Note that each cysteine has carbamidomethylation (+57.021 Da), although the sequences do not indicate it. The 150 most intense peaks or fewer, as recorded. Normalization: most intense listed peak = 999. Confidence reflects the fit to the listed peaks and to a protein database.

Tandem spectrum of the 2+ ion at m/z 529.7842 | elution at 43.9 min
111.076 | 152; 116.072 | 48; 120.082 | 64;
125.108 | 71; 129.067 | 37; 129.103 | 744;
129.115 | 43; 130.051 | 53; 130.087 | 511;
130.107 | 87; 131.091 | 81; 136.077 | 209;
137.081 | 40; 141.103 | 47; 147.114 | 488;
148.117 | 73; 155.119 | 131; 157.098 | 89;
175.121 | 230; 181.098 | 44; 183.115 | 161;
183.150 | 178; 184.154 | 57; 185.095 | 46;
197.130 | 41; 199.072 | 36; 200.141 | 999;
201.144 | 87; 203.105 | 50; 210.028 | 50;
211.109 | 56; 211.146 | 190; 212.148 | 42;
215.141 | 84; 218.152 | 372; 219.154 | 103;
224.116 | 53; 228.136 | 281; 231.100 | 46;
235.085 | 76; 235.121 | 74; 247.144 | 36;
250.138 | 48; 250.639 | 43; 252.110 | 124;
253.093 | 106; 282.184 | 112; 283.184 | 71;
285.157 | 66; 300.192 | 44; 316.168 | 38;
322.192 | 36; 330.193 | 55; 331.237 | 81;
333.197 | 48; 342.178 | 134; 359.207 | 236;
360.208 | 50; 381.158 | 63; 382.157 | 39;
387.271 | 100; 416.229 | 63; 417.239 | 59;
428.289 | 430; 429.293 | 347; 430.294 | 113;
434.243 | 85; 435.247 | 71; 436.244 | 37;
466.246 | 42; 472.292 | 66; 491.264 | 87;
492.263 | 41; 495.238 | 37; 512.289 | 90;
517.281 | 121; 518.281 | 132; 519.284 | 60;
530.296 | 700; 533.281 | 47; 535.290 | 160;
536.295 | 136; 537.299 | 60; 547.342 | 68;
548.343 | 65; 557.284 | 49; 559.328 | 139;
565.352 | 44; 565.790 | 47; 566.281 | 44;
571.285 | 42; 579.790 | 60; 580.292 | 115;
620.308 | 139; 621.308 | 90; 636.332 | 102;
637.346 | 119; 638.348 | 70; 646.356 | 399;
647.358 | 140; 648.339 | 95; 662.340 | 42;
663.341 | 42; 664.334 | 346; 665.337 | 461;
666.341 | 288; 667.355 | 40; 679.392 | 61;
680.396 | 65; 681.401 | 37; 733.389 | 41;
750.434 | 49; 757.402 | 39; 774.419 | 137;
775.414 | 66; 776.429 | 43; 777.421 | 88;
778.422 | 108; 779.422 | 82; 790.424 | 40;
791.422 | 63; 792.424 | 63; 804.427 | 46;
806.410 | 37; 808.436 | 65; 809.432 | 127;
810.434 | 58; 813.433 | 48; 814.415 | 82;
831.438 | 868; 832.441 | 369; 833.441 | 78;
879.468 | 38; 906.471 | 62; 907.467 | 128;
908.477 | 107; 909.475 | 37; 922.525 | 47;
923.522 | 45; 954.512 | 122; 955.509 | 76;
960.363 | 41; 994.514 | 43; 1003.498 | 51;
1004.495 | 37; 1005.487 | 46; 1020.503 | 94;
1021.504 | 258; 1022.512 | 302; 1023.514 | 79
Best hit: NLGQSSLPSR (firm, 99%)
Cleavages seen: 7 of 9 | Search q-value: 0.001 | From protein: Vitellogenin domain-containing protein (101743290, A0A8R2M810) | Location: 616-625 | Observed mass: 1057.554 Da
Fragment matches: y1+ at 175.121, y3+ at 359.207, y4+ at 472.292, y5+ at 559.328, y6+ at 646.356, y7+ at 774.419, y8+ at 831.438, y8++ at 416.229, b2+ at 228.136, b3+ at 285.157, y3-NH3+ at 342.178, y8-H2O+ at 813.433, y8-NH3+ at 814.415, b2-NH3+ at 211.109, a2+ at 200.141, imm R at 129.115, a2+ isotope at 201.144, y3+ isotope at 360.208, y6+ isotope at 647.358, y8+ isotope at 832.441, y8+ 2nd isotope at 833.441

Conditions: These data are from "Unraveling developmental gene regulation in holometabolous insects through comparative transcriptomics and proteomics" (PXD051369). The sample analysed here came from Bombyx mori. Sample conditions: material: whole animal; time: egg, freshly laid (white); stage: egg. The peptides result from digestion with trypsin. Spectra were recorded on Orbitrap Exploris 480 using HCD fragmentation.